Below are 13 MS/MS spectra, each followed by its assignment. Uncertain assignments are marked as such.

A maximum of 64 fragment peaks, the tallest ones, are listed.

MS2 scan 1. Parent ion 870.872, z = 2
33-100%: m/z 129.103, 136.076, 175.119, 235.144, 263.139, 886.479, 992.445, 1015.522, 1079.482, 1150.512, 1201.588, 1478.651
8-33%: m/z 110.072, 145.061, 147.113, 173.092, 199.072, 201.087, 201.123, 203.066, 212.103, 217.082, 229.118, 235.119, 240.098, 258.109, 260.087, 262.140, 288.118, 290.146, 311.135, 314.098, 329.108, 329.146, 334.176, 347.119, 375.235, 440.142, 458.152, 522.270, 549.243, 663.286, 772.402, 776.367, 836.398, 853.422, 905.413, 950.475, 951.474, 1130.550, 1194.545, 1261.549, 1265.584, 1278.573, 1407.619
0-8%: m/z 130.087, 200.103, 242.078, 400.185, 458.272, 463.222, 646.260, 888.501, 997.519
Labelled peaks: {"886.479": "y(7)-CH4SO", "175.119": "y(1)", "1201.588": "y(10)-CH4SO", "1015.522": "y(8)-CH4SO", "951.474": "y(7) isotope", "260.087": "b(3)", "1130.550": "y(9)-CH4SO", "950.475": "y(7)", "1194.545": "y(9)", "145.061": "b(2)", "458.152": "b(5)-H2O", "853.422": "y(6)", "347.119": "b(4)", "1265.584": "y(10)", "329.108": "b(4)-H2O", "836.398": "y(6)-NH3", "375.235": "y(3)", "522.270": "y(4)", "458.272": "y(4)-CH4SO", "242.078": "b(3)-H2O"}
ID: SGDSEADEPW[Dioxidation]IM[Oxidation]TVR 0.90

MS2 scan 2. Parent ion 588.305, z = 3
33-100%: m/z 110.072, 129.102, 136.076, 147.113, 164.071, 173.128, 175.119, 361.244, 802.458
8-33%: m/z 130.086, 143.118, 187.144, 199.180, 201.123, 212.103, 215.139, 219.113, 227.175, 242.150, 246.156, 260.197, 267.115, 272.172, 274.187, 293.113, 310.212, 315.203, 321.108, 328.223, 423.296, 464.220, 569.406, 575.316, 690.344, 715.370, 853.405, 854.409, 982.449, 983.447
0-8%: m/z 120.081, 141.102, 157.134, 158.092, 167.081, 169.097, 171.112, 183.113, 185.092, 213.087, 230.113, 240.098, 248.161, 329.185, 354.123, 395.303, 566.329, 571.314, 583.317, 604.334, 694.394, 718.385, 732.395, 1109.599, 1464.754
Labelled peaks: {"173.128": "a(2)", "147.113": "y(1)", "110.072": "imm H", "129.102": "y(1)-H2O", "315.203": "y(3)", "201.123": "b(2)", "130.086": "y(1)-NH3", "183.113": "b(2)-H2O", "694.394": "y(6)"}
ID: SLPNM[Oxidation]ATSHLLHEPAK picked at isotope +1 0.70 or something unlisted 0.30

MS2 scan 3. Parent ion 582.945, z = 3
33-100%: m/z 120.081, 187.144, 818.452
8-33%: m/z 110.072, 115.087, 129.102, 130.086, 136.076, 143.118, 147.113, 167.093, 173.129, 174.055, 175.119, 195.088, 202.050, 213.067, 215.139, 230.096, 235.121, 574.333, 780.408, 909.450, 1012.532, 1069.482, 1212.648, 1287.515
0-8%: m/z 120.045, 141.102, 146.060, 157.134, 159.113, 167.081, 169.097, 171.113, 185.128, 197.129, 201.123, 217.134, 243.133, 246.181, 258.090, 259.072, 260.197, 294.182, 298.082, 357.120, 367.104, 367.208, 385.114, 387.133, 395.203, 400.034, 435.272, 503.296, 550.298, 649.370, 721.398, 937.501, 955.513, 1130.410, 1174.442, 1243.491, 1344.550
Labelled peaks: {"187.144": "a(2)", "129.102": "y(1)-H2O", "147.113": "y(1)", "130.086": "y(1)-NH3", "136.076": "imm Y", "215.139": "b(2)", "1287.515": "b(12)", "197.129": "b(2)-H2O", "246.181": "y(2)"}
ID: TLAINSGYDAQDTIVK and a calcium ion in place of two protons (+37.947 Da), position not fixed by the fragments 0.40 or something unlisted 0.60

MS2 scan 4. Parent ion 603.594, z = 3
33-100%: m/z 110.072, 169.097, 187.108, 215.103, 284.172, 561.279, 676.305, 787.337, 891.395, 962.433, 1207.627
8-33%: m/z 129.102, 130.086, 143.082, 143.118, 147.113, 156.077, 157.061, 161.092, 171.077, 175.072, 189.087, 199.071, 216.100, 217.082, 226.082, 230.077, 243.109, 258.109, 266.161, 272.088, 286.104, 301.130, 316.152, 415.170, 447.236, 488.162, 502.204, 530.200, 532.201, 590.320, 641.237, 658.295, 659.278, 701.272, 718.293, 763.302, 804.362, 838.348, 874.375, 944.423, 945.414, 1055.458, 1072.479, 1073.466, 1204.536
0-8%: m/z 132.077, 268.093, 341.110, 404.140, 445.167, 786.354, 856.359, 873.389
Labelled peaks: {"215.103": "b(2)", "891.395": "y(7)", "676.305": "y(5)", "187.108": "a(2)", "962.433": "y(8)", "561.279": "y(4)", "284.172": "y(2)", "110.072": "imm H", "787.337": "y(6)-NH3", "266.161": "y(2)-H2O", "147.113": "y(1)", "447.236": "y(3)", "189.087": "internal TS", "129.102": "y(1)-H2O", "130.086": "y(1)-NH3", "171.077": "internal TS-H2O", "1073.466": "y(9)-NH3", "217.082": "internal DT", "301.130": "internal YH", "161.092": "internal TS-CO", "243.109": "internal NQ", "945.414": "y(8)-NH3", "659.278": "y(5)-NH3", "230.077": "internal DN", "199.071": "internal DT-H2O", "530.200": "internal N[Deamidated]NYH", "804.362": "y(6)", "874.375": "y(7)-NH3", "944.423": "y(8)-H2O", "216.100": "internal SQ", "415.170": "internal NYH", "1204.536": "y(10)", "1072.479": "y(9)-H2O", "316.152": "b(3)", "175.072": "internal SS", "701.272": "b(7)-H2O", "157.061": "internal SS-H2O", "445.167": "internal SDNQ", "873.389": "y(7)-H2O", "404.140": "internal SSDN"}
ID: VDTSSDNQASQN[Deamidated]NYHK 0.90 or VDTSSDNQASQNN[Deamidated]YHK 0.05
Too few site-determining ions to place the modification firmly.

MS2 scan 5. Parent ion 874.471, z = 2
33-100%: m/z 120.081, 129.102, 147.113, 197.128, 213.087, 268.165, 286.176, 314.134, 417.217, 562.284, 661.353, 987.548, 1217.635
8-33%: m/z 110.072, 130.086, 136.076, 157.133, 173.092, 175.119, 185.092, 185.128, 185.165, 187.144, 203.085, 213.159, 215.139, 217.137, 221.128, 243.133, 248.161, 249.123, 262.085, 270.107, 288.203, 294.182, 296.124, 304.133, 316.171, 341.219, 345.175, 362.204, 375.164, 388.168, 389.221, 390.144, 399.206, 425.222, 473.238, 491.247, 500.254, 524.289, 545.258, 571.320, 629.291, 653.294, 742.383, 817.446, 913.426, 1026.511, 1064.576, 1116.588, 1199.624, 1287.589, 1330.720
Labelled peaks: {"268.165": "b(3)-H2O", "1217.635": "y(12)", "197.128": "b(2)-H2O", "562.284": "y(5)", "417.217": "b(4)", "987.548": "y(10)", "286.176": "b(3)", "147.113": "y(1)", "129.102": "y(1)-H2O", "661.353": "y(6)", "304.133": "internal TAM", "362.204": "y(3)", "215.139": "b(2)", "491.247": "y(4)", "1116.588": "y(11)", "817.446": "y(8)", "187.144": "a(2)", "345.175": "y(3)-NH3", "389.221": "a(4)", "130.086": "y(1)-NH3", "1330.720": "y(13)", "243.133": "internal EL", "399.206": "b(4)-H2O", "203.085": "internal AM", "173.092": "internal TA", "742.383": "b(7)-H2O", "473.238": "y(4)-H2O", "316.171": "internal AMI", "1199.624": "y(12)-H2O", "545.258": "y(5)-NH3", "248.161": "y(2)"}
ID: ITAMITELGGVVAENTK picked at isotope +1 0.99

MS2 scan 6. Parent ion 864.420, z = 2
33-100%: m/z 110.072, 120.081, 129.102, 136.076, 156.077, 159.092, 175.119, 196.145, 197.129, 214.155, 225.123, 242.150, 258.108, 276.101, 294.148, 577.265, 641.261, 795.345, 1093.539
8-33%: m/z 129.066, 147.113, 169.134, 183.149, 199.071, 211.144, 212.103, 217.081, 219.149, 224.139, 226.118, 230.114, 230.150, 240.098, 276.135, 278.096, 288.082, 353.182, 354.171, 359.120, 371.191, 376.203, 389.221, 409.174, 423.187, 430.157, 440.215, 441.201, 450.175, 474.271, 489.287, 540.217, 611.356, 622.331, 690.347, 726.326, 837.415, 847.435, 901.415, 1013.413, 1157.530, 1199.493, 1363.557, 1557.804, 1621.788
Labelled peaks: {"214.155": "a(2)", "120.081": "imm F", "294.148": "y(2)", "577.265": "y(5)-CH4SO", "641.261": "y(5)", "1093.539": "y(10)-CH4SO", "242.150": "b(2)", "225.123": "b(2)-NH3", "129.102": "y(1)-H2O", "354.171": "b(3)-NH3", "224.139": "b(2)-H2O", "276.135": "y(2)-H2O", "147.113": "y(1)", "1157.530": "y(10)", "409.174": "y(3)", "353.182": "b(3)-H2O", "440.215": "b(4)-H2O", "230.150": "y(2)-CH4SO", "540.217": "y(4)", "441.201": "b(4)-NH3", "837.415": "y(7)-CH4SO", "371.191": "b(3)", "901.415": "y(7)", "690.347": "y(6)-CH4SO"}
ID: QIESLGAQFITMDM[Oxidation]K 0.99

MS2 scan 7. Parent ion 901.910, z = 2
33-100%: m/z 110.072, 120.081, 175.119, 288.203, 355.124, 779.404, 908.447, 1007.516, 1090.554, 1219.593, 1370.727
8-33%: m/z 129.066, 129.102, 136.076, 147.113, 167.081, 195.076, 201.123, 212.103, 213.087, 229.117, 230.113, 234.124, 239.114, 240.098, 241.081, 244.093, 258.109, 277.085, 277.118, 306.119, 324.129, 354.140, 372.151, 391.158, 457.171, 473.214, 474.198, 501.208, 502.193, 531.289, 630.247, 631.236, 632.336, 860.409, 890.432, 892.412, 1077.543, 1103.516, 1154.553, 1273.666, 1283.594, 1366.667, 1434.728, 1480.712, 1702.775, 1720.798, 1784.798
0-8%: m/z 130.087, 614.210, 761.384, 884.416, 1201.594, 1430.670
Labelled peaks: {"908.447": "y(7)", "779.404": "y(6)", "1007.516": "y(8)", "355.124": "b(3)-NH3", "1090.554": "y(9)-CH4SO", "1219.593": "y(10)-CH4SO", "175.119": "y(1)", "120.081": "imm F", "288.203": "y(2)", "632.336": "y(5)", "258.109": "b(2)", "240.098": "b(2)-H2O", "241.081": "b(2)-NH3", "1480.712": "y(12)-CH4SO", "502.193": "b(4)-NH3", "1154.553": "y(9)", "1366.667": "y(11)-CH4SO", "372.151": "b(3)", "230.113": "a(2)", "1283.594": "y(10)", "354.140": "b(3)-H2O", "531.289": "y(4)", "277.118": "internal FE", "631.236": "b(5)-NH3", "890.432": "y(7)-H2O", "501.208": "b(4)-H2O", "244.093": "internal EN", "277.085": "internal EM[Oxidation]", "229.117": "internal VE", "201.123": "internal VE-CO", "630.247": "b(5)-H2O", "1430.670": "y(11)"}
ID: QENFEM[Oxidation]VEFTNELR picked at isotope +1 0.99
Protein match: HECT-type E3 ubiquitin transferase (LOC118266806, A0A9R0E5A2)
Protein's organism: Spodoptera frugiperda

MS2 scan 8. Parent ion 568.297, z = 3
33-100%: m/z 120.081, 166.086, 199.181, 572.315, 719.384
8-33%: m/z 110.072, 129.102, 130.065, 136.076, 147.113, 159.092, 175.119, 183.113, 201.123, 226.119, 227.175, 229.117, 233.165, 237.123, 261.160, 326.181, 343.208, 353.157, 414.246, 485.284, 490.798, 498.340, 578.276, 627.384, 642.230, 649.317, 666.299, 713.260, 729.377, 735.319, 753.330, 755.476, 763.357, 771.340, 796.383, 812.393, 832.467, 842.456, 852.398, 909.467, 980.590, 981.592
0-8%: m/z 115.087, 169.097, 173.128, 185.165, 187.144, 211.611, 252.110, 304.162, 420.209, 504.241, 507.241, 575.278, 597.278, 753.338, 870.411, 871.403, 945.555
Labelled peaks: {"120.081": "imm F", "572.315": "y(6)", "719.384": "y(7)", "175.119": "y(1)", "485.284": "y(5)", "753.330": "b(7)-H2O", "326.181": "y(3)-NH3", "110.072": "imm H", "414.246": "y(4)", "832.467": "y(8)", "343.208": "y(3)", "353.157": "b(3)", "852.398": "b(8)-H2O", "771.340": "b(7)", "666.299": "b(6)-H2O", "870.411": "b(8)", "252.110": "b(2)", "597.278": "b(5)"}
ID: HNTPFSSVLFSAAPAR picked at isotope +1 0.99

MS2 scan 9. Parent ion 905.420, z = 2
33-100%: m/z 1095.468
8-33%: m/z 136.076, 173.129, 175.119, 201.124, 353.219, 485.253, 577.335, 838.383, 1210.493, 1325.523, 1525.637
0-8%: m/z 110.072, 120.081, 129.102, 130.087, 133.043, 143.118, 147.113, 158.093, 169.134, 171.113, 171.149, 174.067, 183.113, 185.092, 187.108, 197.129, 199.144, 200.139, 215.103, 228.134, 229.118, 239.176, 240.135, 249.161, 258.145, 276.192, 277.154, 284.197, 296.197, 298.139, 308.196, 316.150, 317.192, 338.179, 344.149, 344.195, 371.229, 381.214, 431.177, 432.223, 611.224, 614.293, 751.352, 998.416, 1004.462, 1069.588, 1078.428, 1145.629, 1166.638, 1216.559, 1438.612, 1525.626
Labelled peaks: {"1095.468": "y(8)", "1325.523": "y(10)", "1210.493": "y(9)", "201.124": "internal IS", "353.219": "b(4)-H2O", "175.119": "y(1)", "485.253": "y(3)", "173.129": "internal IS-CO", "838.383": "y(6)", "136.076": "imm Y", "1525.637": "y(12)", "171.113": "b(2)", "258.145": "internal GIS", "998.416": "y(7)", "316.150": "internal SLD", "1438.612": "y(11)", "614.293": "y(4)", "371.229": "b(4)", "751.352": "y(5)", "110.072": "imm H", "120.081": "imm F", "240.135": "internal GIS-H2O", "143.118": "a(2)", "284.197": "b(3)", "133.043": "imm C(cam)", "431.177": "internal SLDD", "338.179": "y(2)", "183.113": "internal IS-H2O", "298.139": "internal SLD-H2O", "611.224": "internal PC[Carbamidomethyl]SHE", "158.093": "y(1)-NH3", "229.118": "internal LD"}
ID: LGISLDDPC[Carbamidomethyl]SHEFYR picked at isotope +1 0.99

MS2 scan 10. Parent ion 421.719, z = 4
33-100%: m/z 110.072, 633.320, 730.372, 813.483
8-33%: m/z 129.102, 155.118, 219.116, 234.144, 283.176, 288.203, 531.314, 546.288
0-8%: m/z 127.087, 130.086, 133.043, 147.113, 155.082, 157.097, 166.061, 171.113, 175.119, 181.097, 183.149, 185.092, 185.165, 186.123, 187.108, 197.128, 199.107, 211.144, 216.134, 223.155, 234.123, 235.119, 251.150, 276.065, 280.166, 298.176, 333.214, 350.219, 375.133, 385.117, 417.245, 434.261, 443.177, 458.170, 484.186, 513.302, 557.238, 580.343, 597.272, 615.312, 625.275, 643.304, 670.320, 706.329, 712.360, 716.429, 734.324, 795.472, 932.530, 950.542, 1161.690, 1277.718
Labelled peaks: {"110.072": "imm H", "813.483": "y(8)", "129.102": "y(1)-H2O", "531.314": "y(5)", "219.116": "a(2)", "234.144": "y(2)", "283.176": "internal PGK", "147.113": "y(1)", "716.429": "y(7)", "130.086": "y(1)-NH3", "950.542": "y(9)", "670.320": "b(6)-CH4SO", "557.238": "b(5)-CH4SO", "375.133": "internal VC[Carbamidomethyl]D", "795.472": "y(8)-H2O", "133.043": "imm C(cam)", "932.530": "y(9)-H2O", "216.134": "y(2)-H2O", "333.214": "y(3)", "513.302": "y(5)-H2O", "434.261": "y(4)", "458.170": "b(4)-CH4SO", "580.343": "internal PGKPTV", "280.166": "internal PTV-H2O", "706.329": "a(6)", "734.324": "b(6)", "350.219": "internal VLH", "1277.718": "y(12)", "298.176": "internal PTV"}
ID: M[Oxidation]VC[Carbamidomethyl]DVLHPGKPTVSK 0.99
Protein match: Small ribosomal subunit protein eS24 (RpS24, Q962Q6)
Protein's organism: Spodoptera frugiperda

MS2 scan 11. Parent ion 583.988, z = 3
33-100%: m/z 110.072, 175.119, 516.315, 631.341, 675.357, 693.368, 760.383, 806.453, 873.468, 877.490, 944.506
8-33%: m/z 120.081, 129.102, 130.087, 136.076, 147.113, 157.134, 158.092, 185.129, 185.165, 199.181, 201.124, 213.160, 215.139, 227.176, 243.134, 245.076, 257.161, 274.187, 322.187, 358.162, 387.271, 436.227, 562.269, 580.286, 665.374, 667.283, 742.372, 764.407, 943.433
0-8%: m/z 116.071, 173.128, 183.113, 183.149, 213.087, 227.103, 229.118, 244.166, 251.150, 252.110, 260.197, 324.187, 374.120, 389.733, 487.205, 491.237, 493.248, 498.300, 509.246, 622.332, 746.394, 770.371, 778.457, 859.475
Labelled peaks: {"760.383": "y(6)", "631.341": "y(5)", "175.119": "y(1)", "693.368": "b(7)", "516.315": "y(4)", "873.468": "y(7)", "944.506": "y(8)", "675.357": "b(7)-H2O", "110.072": "imm H", "877.490": "b(9)", "806.453": "b(8)", "274.187": "y(2)", "157.134": "a(2)", "185.165": "internal LV-CO", "580.286": "b(6)", "387.271": "y(3)", "665.374": "a(7)", "201.124": "internal SL", "742.372": "y(6)-H2O", "185.129": "b(2)", "562.269": "b(6)-H2O", "215.139": "internal LE-CO", "213.160": "internal LV", "322.187": "b(3)", "199.181": "internal LL-CO", "243.134": "internal LE", "227.176": "internal LL", "358.162": "internal LED", "158.092": "y(1)-NH3", "257.161": "y(2)-NH3", "245.076": "internal ED", "436.227": "b(4)", "498.300": "y(4)-H2O", "252.110": "internal HN", "859.475": "b(9)-H2O", "778.457": "a(8)", "173.128": "internal SL-CO", "183.113": "internal SL-H2O", "374.120": "internal EDE", "251.150": "internal LH", "487.205": "internal LEDE", "493.248": "b(5)"}
ID: ALHNGSLLALEDELVR 0.99
Protein match: SFRICE_019526 (LOC118268857, A0A2H1VDG5)
Protein's organism: Spodoptera frugiperda

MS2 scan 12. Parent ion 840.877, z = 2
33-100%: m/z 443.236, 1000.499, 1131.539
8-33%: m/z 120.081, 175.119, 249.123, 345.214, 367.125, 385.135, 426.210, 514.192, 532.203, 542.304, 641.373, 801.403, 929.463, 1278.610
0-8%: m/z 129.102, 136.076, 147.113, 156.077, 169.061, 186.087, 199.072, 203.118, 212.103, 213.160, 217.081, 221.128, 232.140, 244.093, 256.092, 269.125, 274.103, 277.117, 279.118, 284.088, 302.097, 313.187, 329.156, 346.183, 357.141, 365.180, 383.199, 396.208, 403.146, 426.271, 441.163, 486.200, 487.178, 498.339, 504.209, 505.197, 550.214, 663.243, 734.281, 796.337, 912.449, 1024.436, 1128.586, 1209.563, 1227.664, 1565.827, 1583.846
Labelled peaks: {"443.236": "y(4)", "1000.499": "y(9)", "1131.539": "y(10)", "801.403": "y(7)", "929.463": "y(8)", "542.304": "y(5)", "385.135": "b(4)-H2O", "426.210": "y(4)-NH3", "175.119": "y(1)", "532.203": "b(5)-H2O", "1278.610": "y(11)", "641.373": "y(6)", "120.081": "imm F", "249.123": "internal TF", "403.146": "b(4)", "284.088": "b(3)-H2O", "232.140": "y(2)", "221.128": "internal TF-CO", "663.243": "b(6)-H2O", "302.097": "b(3)", "217.081": "internal DT", "212.103": "internal PN", "734.281": "b(7)-H2O", "550.214": "b(5)", "279.118": "internal FM", "169.061": "b(2)-H2O", "274.103": "a(3)", "199.072": "internal DT-H2O", "329.156": "y(3)-NH3", "346.183": "y(3)", "269.125": "internal PNG"}
ID: EGDTFMAQC[Carbamidomethyl]VVPNGR 0.99

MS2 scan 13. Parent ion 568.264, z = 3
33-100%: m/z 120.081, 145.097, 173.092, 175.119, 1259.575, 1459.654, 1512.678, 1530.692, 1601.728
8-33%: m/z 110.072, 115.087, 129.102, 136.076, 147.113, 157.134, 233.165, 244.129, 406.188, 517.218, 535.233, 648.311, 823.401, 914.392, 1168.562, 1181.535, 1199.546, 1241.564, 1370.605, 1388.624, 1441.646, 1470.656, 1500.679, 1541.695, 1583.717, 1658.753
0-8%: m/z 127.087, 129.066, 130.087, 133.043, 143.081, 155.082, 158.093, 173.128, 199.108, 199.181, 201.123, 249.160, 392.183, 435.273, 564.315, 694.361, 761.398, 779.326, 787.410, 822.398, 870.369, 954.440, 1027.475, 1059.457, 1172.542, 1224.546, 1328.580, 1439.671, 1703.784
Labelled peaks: none
ID: unidentified

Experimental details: The study's record names Spodoptera frugiperda and Trichoplusia ni. Digested with trypsin. Peaks come from MaxQuant's processed lists, in which most multiply charged fragments are given as 1+.